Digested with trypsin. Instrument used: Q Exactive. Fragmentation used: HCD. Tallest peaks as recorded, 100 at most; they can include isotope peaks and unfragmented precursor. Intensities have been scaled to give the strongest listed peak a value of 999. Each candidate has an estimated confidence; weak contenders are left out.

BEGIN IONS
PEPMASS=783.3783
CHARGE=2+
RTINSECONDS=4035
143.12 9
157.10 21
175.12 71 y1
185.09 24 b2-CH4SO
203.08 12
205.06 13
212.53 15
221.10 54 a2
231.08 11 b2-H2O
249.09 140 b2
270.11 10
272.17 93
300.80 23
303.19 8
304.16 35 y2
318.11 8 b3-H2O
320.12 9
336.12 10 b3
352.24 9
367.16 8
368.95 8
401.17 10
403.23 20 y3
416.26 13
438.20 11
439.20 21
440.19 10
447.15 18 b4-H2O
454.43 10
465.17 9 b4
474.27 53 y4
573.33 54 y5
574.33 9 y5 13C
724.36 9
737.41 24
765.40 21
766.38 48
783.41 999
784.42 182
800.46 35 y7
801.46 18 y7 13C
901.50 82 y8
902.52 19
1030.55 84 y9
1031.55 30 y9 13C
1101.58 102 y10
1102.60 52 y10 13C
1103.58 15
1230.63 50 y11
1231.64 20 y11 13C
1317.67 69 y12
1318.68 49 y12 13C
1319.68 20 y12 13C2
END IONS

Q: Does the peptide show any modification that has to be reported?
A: Affirmative: oxidation on M1.

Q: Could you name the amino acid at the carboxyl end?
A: R = arginine.

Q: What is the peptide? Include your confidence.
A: {"M[Oxidation]TSEAETNIVAVER": 0.99}